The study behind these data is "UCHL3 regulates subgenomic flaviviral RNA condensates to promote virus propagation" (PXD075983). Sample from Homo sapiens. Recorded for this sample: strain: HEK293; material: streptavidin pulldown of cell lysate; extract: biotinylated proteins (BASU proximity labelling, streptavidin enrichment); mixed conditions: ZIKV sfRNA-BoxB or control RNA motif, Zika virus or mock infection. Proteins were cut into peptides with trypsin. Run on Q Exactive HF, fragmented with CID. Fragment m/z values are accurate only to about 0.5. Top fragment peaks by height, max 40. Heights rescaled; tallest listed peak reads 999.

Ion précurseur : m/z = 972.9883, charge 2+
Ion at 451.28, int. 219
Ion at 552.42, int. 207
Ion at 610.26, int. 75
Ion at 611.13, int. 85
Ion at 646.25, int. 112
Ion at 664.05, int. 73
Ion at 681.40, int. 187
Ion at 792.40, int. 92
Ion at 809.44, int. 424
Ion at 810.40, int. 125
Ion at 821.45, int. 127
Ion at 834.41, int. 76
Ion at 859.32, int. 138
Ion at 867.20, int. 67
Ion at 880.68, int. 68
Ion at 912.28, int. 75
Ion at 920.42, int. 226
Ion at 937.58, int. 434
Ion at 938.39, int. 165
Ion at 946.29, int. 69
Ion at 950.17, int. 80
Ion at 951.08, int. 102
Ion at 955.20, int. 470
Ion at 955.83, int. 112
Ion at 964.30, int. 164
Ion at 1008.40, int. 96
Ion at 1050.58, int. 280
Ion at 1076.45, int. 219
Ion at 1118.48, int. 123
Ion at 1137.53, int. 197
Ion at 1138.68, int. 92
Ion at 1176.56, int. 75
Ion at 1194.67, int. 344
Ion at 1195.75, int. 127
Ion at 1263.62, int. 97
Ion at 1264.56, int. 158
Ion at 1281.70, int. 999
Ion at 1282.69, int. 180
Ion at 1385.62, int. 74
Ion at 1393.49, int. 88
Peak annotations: 1281.70: y(9); 937.58: y(5); 809.44: y(4); 1194.67: y(8); 1050.58: y(6); 920.42: y(5)-NH3 or y(15)-H2O^2; 451.28: y(1); 552.42: y(2); 1137.53: y(7); 681.40: y(3); 1282.69: y(9) iso1; 938.39: y(5) iso1; 964.30: p-H2O^2; 1264.56: b(13); 1195.75: y(8) iso1; 821.45: y(13)^2; 810.40: y(4) iso1; 1118.48: b(12)-H2O; 646.25: b(7)-H2O; 1263.62: y(9)-H2O; 1008.40: b(11); 792.40: y(4)-NH3; 1138.68: y(7) iso1; 1393.49: b(14); 1176.56: y(8)-H2O
Candidate peptides: {"STDSSSVSGSLQQETK(tmtpro)": "very high"}
Modified residues: a TMTpro tag on K16; Chemical formula: C72[13C]7H134N20[15N]2O34; Calculated monoisotopic mass: 1943.9608 Da; Error: +0.6 ppm; Share of listed intensity explained: 75%; Bond coverage: 10 of 15; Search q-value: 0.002; Protein match: Caspase activity and apoptosis inhibitor 1 (CAAP1, Q9H8G2); Neutral mass: 1943.962 Da